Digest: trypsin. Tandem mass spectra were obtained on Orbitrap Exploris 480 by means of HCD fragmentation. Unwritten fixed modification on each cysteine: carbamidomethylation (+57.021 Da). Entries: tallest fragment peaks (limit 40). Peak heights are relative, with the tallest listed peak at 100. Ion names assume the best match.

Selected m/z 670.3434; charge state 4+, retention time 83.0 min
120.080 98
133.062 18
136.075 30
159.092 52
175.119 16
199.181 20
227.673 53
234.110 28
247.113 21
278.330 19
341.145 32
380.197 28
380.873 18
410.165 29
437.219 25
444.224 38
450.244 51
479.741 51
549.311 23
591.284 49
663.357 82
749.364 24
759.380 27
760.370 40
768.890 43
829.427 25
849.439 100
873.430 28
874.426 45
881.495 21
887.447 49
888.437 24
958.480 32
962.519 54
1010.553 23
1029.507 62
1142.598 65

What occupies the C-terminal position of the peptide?
Arginine, i.e. R.

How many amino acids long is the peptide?
Peptide length = 27 residues.

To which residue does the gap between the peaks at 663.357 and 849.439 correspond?
The spacing of 186.082 matches tryptophan (W), whose residue mass is 186.079.

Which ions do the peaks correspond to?
ion	m/z
y1 +R	175.119
y3 +FQ	450.244
y4 +V	549.311
y5 +N	663.357
y6 +W	849.439
y7 +L	962.519
y12²⁺	768.890
b5	380.197
b6 +G	437.219
b8 +PG	591.284
b10 +PA	759.380
b12 +AG	887.447
b13 +A	958.480
b14 +A	1029.507
b15 +L	1142.598
y12-NH3²⁺	760.370
internal PDQ	341.145
Imm-F	120.080
Imm-W	159.092

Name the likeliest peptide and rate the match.
PGPGAGPGPAAGAALPDQSFLWNVFQR (confidence 99%)

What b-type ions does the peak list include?
b5, b6, b8, b10, b12, b13, b14 and b15.

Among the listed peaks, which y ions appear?
y1, y3, y4, y5, y6, y7 and y12.

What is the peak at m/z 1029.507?
The peak at m/z 1029.507 is b14: the first 14 residues (PGPGAGPGPAAGAA), charge 1+.